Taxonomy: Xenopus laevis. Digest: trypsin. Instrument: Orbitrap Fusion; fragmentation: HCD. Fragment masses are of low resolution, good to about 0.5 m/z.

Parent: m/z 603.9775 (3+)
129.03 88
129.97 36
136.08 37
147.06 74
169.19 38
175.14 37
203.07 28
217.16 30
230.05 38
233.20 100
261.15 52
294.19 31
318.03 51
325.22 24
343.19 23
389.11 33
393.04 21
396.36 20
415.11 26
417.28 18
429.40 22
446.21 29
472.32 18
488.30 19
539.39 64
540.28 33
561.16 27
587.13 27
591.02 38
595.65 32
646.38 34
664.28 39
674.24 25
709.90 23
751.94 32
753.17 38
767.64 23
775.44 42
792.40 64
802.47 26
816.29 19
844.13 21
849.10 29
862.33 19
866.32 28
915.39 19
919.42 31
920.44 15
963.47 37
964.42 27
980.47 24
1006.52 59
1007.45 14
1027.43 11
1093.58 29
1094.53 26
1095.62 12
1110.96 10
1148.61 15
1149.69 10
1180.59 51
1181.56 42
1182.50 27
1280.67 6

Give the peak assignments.
y1 +K	147.06
y7	816.29
y8 +C	919.42
y9 +S	1006.52
y10 +S	1093.58
y11 +S	1180.59
y11²⁺	591.02
y15²⁺	775.44
y16²⁺ +F	849.10
b2 +IF	261.15
b4 +VG	417.28
b9²⁺	446.21
y1-H2O	129.03
a2	233.20
y8 13C	920.44
y9 13C	1007.45
y11 13C	1181.56

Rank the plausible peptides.
IFVGNVSSSCEAAEIRK
Probability correct: 99%
Not ruled out: n/a

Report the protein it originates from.
RNA-binding protein 14 (LOC398498, Q7ZWW0), residues 146 to 162 (not unique: other genes encoding it, 1).

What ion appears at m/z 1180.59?
The ion at m/z 1180.59 is y11, corresponding to the last 11 residues (SSSCEAAEIRK), charge 1+.